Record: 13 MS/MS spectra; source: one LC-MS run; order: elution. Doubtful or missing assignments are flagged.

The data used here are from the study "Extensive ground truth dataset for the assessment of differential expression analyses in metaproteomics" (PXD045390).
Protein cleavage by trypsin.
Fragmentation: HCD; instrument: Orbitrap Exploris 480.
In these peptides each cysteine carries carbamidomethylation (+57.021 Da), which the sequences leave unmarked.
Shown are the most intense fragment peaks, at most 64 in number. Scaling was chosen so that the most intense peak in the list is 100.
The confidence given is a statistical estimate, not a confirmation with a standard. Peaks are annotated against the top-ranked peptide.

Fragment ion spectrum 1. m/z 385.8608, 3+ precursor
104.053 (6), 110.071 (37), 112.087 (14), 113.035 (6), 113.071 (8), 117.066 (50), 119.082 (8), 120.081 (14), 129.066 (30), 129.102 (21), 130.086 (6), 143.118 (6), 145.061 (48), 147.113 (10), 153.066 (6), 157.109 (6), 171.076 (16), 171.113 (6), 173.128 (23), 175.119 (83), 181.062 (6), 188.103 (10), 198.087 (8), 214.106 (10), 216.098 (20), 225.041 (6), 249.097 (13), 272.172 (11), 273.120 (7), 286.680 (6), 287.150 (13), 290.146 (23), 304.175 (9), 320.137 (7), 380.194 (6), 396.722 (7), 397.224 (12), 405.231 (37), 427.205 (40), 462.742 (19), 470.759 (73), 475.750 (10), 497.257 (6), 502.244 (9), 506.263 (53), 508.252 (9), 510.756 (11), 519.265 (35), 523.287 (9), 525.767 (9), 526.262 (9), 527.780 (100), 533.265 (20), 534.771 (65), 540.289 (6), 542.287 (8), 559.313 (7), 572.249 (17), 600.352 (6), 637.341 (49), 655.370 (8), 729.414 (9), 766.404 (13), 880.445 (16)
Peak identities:
immonium M 104.053
immonium H 110.071
immonium R-NH3 112.087
a2 117.066
b2 145.061
y1-H2O 157.109
y1 175.119
y2 272.172
y6-NH3++ 396.722
y6++ 405.231
y7++ 462.742
y8-H2O++ 497.257
y8++ 506.263
y9-H2O++ 525.767
y9-NH3++ 526.262
y9++ 534.771
y4-NH3 542.287
y4 559.313
y5-NH3 655.370
Peptide: SGSDHIMRPR
Posterior probability: 99%
Other contenders: -

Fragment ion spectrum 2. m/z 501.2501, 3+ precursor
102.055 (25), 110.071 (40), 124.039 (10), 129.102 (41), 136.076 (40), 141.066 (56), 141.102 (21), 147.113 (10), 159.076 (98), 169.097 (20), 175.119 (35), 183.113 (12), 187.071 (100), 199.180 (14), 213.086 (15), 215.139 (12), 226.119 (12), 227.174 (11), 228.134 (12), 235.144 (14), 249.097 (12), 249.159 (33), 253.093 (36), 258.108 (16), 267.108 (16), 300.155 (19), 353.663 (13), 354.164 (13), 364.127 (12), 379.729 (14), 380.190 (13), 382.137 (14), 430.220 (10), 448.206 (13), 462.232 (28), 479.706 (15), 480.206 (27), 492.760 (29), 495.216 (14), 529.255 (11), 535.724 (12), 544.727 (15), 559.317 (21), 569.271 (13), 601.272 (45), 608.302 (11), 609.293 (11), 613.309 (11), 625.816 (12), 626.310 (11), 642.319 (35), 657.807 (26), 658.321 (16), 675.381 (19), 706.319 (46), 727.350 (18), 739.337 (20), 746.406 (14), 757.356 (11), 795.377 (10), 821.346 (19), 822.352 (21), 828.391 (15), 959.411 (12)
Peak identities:
immonium H 110.071
immonium Y 136.076
y1 175.119
a2 249.159
y11++ 529.255
y7 727.350
y8 828.391
Peptide: LYPAGATTN(deam)SHGGVR
Posterior probability: 55%
Other contenders: something else (45%)

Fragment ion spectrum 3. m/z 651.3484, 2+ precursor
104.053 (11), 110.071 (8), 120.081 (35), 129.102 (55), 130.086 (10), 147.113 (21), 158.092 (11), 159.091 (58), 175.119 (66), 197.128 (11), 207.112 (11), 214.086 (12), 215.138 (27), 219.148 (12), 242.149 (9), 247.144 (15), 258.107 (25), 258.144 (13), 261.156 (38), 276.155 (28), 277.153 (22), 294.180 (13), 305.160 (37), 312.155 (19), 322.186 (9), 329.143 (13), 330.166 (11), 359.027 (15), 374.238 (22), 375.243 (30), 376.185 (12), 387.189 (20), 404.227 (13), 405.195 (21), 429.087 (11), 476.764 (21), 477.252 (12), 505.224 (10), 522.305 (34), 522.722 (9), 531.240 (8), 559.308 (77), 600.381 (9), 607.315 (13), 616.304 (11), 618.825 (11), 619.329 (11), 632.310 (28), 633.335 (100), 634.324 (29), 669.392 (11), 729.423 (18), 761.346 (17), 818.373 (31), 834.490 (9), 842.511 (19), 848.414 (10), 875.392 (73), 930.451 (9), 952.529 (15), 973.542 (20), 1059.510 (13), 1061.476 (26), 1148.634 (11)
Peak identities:
immonium M 104.053
y1-H2O 129.102
y1-NH3 130.086
y1 147.113
b3 258.107
b4 329.143
y5 600.381
y11-NH3++ 607.315
y6 729.423
y7 842.511
y8 973.542
Peptide: ADAAMLETRPVK
Posterior probability: 90%
Other contenders: -

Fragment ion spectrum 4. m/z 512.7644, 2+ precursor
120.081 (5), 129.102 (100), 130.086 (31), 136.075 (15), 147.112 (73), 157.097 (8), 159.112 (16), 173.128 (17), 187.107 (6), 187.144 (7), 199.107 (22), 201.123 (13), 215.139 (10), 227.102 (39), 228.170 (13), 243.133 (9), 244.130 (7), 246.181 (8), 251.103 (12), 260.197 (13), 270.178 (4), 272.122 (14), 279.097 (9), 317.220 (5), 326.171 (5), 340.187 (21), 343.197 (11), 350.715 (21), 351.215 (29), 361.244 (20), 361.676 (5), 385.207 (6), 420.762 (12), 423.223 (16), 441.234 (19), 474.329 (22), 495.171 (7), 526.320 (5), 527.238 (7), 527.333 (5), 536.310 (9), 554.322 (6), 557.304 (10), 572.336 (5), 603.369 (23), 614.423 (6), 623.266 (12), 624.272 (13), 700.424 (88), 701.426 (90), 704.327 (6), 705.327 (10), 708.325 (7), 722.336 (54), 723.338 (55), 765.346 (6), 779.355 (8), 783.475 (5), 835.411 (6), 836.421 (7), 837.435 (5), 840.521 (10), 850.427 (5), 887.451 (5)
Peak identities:
a2 129.102
y1-NH3 130.086
y1 147.112
b2 157.097
y2-H2O 228.170
a3 244.130
y2 246.181
b3 272.122
y3 317.220
b4 385.207
y5 527.238
b7 708.325
b8 779.355
y8-H2O 850.427
Peptide: GVDILADAVK and an aluminium ion in place of three protons (+23.958 Da), position not fixed by the fragments
Posterior probability: 90%
Other contenders: -

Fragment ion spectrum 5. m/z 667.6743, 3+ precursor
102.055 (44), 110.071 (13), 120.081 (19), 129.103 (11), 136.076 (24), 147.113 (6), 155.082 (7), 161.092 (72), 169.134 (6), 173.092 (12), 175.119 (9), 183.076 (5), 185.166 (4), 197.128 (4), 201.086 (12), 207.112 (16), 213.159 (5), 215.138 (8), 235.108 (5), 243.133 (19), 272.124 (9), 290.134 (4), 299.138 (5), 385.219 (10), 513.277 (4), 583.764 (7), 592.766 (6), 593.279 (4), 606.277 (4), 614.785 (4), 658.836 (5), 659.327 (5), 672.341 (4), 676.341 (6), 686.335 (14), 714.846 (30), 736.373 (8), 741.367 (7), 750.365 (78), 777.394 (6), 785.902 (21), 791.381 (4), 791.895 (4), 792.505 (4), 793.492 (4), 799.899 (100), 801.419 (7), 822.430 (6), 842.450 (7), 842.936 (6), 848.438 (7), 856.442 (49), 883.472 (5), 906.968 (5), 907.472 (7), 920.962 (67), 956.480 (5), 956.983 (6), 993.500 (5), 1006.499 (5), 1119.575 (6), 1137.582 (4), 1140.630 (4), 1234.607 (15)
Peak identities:
immonium E 102.055
immonium H 110.071
immonium Y 136.076
int(TA-H2O) 155.082
y2 161.092
int(TA) 173.092
int(EA-H2O) 183.076
int(VL-CO) 185.166
int(EA) 201.086
int(VL) 213.159
int(LE-CO) 215.138
int(LE) 243.133
y3-H2O 272.124
y3 290.134
b3 385.219
b4 513.277
b5 676.341
b12++ 686.335
b13++ 714.846
b14++ 750.365
b6 777.394
b15-NH3++ 791.381
b15++ 799.899
b16++ 856.442
b17++ 920.962
b18++ 956.480
b18++ isotope 956.983
b9 1006.499
b10 1119.575
b11 1234.607
Peptide: RIDQYTASALDHGAVLEAA
Posterior probability: 99%
Other contenders: -

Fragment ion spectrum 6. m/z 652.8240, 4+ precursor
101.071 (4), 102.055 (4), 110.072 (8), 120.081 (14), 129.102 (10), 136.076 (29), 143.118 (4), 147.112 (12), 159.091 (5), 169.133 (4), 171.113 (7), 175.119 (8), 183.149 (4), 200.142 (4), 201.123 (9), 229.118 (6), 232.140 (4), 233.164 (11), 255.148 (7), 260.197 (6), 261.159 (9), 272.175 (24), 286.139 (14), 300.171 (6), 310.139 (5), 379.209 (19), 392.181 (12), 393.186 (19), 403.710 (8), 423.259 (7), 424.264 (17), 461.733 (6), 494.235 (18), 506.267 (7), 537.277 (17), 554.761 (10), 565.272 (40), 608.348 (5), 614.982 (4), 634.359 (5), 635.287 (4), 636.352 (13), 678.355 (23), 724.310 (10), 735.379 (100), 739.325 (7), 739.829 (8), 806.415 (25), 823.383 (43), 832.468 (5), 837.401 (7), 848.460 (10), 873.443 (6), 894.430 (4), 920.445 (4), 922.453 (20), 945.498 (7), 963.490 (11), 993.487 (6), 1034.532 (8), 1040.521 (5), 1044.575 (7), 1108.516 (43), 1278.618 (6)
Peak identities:
immonium E 102.055
immonium H 110.072
immonium F 120.081
immonium W 159.091
y1 175.119
a2 272.175
b2 300.171
b3-H2O 379.209
y5 537.277
y6 636.352
y8 832.468
Peptide: WLPPN(deam)GFLCTVHHSEPVVGGTFR
Posterior probability: 60%
Other contenders: something else (40%)

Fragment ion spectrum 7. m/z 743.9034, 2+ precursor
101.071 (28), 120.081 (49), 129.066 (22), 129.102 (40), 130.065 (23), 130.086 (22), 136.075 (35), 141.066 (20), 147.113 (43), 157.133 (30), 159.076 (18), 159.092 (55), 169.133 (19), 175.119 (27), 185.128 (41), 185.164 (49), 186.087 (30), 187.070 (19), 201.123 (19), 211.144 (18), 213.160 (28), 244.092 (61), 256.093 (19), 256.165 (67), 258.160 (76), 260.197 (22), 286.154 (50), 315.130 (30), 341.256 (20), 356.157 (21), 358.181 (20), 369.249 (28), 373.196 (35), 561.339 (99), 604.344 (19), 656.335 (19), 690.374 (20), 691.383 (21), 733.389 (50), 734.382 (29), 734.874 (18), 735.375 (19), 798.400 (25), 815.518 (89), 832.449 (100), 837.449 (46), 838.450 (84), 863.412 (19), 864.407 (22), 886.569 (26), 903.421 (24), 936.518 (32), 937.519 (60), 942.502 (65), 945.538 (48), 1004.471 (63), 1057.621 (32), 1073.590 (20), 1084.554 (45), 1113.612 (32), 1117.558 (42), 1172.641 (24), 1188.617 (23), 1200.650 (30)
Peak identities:
y1-H2O 129.102
y1-NH3 130.086
y1 147.113
a2 157.133
b2 185.128
b3 256.165
a4 341.256
b4 369.249
y8 903.421
y9 1004.471
b11 1113.612
y10 1117.558
Peptide: IAAILTAVMNDPEK picked at isotope +1
Posterior probability: 99%
Other contenders: -

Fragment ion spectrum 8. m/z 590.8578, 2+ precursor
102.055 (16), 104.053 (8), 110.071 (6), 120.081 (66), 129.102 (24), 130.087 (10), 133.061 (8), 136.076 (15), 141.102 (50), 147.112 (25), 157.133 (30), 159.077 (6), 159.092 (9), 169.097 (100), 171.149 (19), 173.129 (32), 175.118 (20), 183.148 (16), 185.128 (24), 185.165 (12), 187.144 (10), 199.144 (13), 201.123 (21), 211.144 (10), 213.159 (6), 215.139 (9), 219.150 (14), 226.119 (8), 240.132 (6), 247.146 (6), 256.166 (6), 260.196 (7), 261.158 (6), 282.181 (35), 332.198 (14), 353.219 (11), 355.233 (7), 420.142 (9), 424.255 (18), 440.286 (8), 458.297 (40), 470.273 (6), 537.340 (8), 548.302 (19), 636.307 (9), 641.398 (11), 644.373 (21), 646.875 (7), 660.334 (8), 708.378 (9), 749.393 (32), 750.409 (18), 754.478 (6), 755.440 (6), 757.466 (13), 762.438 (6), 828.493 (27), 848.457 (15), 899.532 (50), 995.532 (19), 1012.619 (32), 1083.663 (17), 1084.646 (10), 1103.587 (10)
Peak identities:
y1-H2O 129.102
y1-NH3 130.087
a2 141.102
y1 147.112
int(AI-CO) 157.133
immonium W 159.092
b2 169.097
int(AI) 185.128
int(TL-CO) 187.144
int(TL) 215.139
int(AIA) 256.166
y2 260.196
b3 282.181
b4 353.219
b5 424.255
y4-H2O 440.286
y4 458.297
b6 537.340
y5 644.373
y6 757.466
y7 828.493
y8 899.532
y9 1012.619
y10 1083.663
Peptide: PAIAAIWPTLK
Posterior probability: 99%
Other contenders: -

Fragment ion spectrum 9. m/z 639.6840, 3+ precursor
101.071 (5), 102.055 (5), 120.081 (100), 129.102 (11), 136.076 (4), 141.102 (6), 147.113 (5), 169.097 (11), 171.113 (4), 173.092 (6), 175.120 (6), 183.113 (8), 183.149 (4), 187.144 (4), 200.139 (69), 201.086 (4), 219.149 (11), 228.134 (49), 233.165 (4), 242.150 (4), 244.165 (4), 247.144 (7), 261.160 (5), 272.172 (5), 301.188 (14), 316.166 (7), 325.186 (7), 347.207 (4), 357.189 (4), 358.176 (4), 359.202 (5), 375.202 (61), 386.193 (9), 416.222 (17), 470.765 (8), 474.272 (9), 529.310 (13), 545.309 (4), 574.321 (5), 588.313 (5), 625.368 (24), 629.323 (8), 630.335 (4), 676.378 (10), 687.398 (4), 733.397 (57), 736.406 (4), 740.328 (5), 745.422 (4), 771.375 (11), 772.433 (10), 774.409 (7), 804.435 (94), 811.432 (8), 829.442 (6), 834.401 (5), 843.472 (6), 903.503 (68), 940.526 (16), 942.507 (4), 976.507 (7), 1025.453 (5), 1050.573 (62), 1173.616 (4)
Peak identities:
immonium Q 101.071
immonium F 120.081
y1-H2O 129.102
y1 147.113
y3 301.188
int(FPA) 316.166
int(PVQ) 325.186
y9++ 470.765
y6 625.368
b6 629.323
y7 772.433
b8-H2O 811.432
b8 829.442
y8 843.472
y9 940.526
b9 976.507
Peptide: DKATNVLSFPAFPVQPGK picked at isotope +1
Posterior probability: 98%
Other contenders: -

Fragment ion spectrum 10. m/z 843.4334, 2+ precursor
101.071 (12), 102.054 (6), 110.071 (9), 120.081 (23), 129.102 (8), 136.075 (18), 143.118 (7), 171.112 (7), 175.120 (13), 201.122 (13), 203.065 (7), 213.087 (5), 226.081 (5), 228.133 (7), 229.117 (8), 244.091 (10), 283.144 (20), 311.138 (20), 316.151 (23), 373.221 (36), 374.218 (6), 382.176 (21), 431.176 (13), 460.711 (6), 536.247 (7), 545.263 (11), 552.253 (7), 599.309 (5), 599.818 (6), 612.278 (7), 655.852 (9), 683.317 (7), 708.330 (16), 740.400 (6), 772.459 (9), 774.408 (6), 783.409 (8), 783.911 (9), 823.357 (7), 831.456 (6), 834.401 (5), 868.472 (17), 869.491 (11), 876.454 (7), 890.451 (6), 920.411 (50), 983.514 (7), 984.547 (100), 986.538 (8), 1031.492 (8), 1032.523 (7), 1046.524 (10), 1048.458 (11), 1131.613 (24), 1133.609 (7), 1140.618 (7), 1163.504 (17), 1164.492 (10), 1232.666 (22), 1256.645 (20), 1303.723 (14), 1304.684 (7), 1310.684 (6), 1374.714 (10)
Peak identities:
immonium F 120.081
immonium Y 136.075
y1 175.120
int(AVG) 228.133
a2 283.144
b2 311.138
b3 382.176
b5-H2O 536.247
b6-H2O 683.317
y8 772.459
y9-H2O 869.491
y10 984.547
y11 1131.613
y12 1232.666
y13 1303.723
y14 1374.714
Peptide: FYAATFPDSAVGAVIR picked at isotope +1
Posterior probability: 90%
Other contenders: -

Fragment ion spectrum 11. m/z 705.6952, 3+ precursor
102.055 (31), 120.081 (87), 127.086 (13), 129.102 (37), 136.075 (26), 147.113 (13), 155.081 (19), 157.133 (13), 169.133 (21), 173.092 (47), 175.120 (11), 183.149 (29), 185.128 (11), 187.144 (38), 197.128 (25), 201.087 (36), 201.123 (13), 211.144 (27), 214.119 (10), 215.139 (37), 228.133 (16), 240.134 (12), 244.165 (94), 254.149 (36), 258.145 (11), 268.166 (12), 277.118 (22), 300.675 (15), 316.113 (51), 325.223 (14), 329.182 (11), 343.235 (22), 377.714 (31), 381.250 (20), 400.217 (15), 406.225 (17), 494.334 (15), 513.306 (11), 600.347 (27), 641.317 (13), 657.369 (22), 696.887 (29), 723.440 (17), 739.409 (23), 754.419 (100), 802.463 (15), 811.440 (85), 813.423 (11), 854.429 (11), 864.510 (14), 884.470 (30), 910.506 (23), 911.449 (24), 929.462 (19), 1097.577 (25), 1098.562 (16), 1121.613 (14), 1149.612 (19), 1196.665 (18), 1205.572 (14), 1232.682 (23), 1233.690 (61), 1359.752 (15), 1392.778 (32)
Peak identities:
immonium E 102.055
immonium F 120.081
b2-H2O 155.081
b2 173.092
y1 175.120
int(GGL) 228.133
int(VGP) 254.149
y6++ 300.675
int(DEA) 316.113
y7++ 329.182
y8++ 377.714
y9++ 406.225
y6 600.347
y7 657.369
y8 754.419
y9 811.440
y10 910.506
b10-H2O 911.449
b10 929.462
b12 1205.572
Peptide: TAGALDEATVFEVGPGPGGLTR
Posterior probability: 85%
Other contenders: something else (15%)

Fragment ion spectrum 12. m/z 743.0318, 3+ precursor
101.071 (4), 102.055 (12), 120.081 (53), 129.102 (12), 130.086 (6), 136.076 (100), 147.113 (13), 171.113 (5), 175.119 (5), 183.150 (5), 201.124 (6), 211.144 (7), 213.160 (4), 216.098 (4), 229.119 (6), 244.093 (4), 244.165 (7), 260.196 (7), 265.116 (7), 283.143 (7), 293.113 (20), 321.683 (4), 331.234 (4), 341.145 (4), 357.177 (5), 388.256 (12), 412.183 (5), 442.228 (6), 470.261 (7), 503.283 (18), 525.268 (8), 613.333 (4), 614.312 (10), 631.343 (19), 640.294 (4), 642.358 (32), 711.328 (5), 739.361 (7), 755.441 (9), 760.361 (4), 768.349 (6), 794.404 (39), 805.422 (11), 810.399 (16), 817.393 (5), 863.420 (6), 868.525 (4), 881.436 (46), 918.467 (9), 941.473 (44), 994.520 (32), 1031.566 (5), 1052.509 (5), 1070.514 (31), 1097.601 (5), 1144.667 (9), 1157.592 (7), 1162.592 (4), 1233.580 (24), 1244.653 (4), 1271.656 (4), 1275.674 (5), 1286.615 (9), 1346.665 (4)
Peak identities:
immonium Q 101.071
immonium E 102.055
immonium F 120.081
y1-H2O 129.102
y1-NH3 130.086
immonium Y 136.076
y1 147.113
b2 171.113
int(QN(deam)-CO) 216.098
int(QN(deam)) 244.093
y2 260.196
int(YE-CO) 265.116
int(YE) 293.113
y3 331.234
int(PDGA) 341.145
int(GIAD) 357.177
y4 388.256
int(PDGAA) 412.183
b5 470.261
y5 503.283
int(PDGAAL) 525.268
y6-NH3 614.312
y6 631.343
b8 739.361
y7 794.404
b9 810.399
b10-H2O 863.420
b10 881.436
y8 941.473
b11 994.520
y9-H2O 1052.509
y9 1070.514
b12 1157.592
y10 1233.580
y11 1346.665
Peptide: IGIADPDGAALYEFYQN(deam)GALK
Posterior probability: 99%
Other contenders: -

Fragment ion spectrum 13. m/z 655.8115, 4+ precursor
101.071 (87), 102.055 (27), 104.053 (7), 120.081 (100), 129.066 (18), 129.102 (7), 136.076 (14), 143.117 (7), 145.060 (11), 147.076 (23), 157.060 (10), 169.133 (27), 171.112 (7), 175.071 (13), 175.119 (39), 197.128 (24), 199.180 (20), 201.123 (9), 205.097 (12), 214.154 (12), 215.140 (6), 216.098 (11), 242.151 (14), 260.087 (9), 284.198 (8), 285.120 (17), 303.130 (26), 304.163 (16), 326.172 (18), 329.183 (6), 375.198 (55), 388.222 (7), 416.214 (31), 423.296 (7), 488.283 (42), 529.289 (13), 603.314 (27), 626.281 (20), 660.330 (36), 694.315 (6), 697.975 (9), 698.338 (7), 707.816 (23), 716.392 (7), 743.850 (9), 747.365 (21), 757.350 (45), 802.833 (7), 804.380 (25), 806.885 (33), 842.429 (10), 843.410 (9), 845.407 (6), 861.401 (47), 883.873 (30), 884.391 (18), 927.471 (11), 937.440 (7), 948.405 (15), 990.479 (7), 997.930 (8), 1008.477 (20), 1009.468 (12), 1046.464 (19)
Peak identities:
immonium Q 101.071
immonium E 102.055
immonium F 120.081
immonium Y 136.076
int(GS) 145.060
a2 147.076
b2-H2O 157.060
int(PV-CO) 169.133
b2 175.071
y1 175.119
int(PV) 197.128
int(FG) 205.097
int(QI-CO) 214.154
int(SQ) 216.098
int(QI) 242.151
int(SGD) 260.087
b3-H2O 285.120
b3 303.130
y2 304.163
int(PVE) 326.172
int(SQI) 329.183
y3 375.198
a4 388.222
b4 416.214
int(IIPV) 423.296
y4 488.283
b5 529.289
y5 603.314
y6 660.330
y7 747.365
y8 804.380
y9-H2O 843.410
y9 861.401
y16++ 883.873
y17++ 948.405
y10-H2O 990.479
y18++ 997.930
y10 1008.477
y19++ 1046.464
Peptide: SSQIIPVEPFDYVVFGGSGDLAER and a calcium ion in place of two protons (+37.947 Da), position not fixed by the fragments
Posterior probability: 90%
Other contenders: -